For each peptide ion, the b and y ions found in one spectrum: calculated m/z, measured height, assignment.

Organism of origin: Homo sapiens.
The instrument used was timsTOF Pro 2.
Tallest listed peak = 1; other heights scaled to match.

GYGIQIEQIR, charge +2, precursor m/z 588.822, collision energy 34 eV
278.11 (0.493) (b3)
391.20 (0.630) (b4)
519.26 (0.604) (b5)
545.30 (0.696) (y4)
632.34 (0.564) (b6)
658.39 (0.551) (y5)
786.45 (1.000) (y6)
899.53 (0.348) (y7)
956.55 (0.903) (y8)

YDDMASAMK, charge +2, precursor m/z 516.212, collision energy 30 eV
349.19 (0.780) (y3)
394.12 (1.000) (b3)
436.22 (0.841) (y4)
507.26 (0.665) (y5)
638.30 (0.472) (y6)
753.33 (0.500) (y7)
868.35 (0.555) (y8)

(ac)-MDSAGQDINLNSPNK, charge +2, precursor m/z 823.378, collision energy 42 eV
358.21 (0.246) (y3)
376.12 (1.000) (b3)
445.24 (0.404) (y4)
447.15 (0.604) (b4)
504.18 (0.579) (b5)
559.28 (0.611) (y5)
632.23 (0.171) (b6)
672.37 (0.350) (y6)
747.26 (0.339) (b7)
786.41 (0.354) (y7)
860.35 (0.343) (b8)
899.49 (0.257) (y8)
1014.52 (0.418) (y9)
1087.47 (0.357) (b10)
1142.58 (0.400) (y10)
1199.60 (0.639) (y11)
1201.52 (0.336) (b11)
1270.64 (0.289) (y12)
1288.55 (0.257) (b12)